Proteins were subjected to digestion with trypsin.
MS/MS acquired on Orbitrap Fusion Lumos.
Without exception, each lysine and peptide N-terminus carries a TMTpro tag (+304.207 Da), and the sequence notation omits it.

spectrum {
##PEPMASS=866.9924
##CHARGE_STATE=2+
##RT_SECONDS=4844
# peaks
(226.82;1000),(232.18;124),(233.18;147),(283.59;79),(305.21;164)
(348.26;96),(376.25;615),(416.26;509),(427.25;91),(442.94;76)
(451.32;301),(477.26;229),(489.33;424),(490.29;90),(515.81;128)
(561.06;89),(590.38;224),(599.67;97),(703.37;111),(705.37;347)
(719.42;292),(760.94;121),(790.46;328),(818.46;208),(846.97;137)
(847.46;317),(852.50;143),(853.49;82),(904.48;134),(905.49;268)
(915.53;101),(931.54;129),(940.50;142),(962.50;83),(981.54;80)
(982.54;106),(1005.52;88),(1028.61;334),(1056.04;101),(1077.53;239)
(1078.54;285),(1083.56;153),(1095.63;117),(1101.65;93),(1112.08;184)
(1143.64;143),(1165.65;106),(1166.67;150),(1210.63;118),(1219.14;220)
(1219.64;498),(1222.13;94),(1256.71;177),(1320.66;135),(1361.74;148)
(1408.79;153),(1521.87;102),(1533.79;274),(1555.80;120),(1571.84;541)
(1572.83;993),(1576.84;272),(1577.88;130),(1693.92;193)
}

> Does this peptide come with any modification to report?
No reportable modification.

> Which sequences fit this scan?
GDLDILVATDVAAR
P(correct): 99%

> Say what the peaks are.
305.21 → whole tag
416.26 → y4
477.26 → b2
703.37 → y7
705.37 → b4
790.46 → a5
818.46 → b5
915.53 → y9
931.54 → b6
1028.61 → y10
1101.65 → b8
1143.64 → y11
1256.71 → y12

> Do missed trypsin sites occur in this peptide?
No missed cleavages.